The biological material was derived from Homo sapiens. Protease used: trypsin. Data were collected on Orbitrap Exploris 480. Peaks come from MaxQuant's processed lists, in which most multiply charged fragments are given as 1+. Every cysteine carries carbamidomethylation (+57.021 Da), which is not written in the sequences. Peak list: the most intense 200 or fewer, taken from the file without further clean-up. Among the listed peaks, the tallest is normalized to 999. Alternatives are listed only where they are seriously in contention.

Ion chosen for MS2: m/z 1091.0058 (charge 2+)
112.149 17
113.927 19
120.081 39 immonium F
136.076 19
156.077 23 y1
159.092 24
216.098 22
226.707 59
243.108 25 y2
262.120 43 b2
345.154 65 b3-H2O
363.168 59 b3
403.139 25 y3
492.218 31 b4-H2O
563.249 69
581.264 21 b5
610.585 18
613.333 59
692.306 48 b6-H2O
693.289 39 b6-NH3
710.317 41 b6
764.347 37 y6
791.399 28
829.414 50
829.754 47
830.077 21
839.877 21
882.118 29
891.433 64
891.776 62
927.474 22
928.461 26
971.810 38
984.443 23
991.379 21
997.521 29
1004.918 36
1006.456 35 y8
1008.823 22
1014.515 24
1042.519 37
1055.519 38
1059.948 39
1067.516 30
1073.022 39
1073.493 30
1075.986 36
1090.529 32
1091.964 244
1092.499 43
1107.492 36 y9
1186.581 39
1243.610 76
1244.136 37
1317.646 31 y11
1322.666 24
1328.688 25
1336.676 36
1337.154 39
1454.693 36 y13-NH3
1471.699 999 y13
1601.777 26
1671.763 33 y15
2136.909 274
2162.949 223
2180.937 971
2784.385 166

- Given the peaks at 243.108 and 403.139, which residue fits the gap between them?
  Gap of 160.031 observed, consistent with residue mass 160.031 for cysteine (C) with carbamidomethylation.

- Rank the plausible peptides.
  FNTFAEPGPITNQTFLCSH
Confidence: 0.99
Lower-ranked matches: none

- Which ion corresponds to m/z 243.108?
  The m/z 243.108 peak is y2, meaning the last 2 residues (SH), charge 1+.

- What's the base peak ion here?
  m/z: 1471.699 | Ion: y13 | Description: the last 13 residues (PGPITNQTFLCSH), charge 1+

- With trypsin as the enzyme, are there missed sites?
  Zero.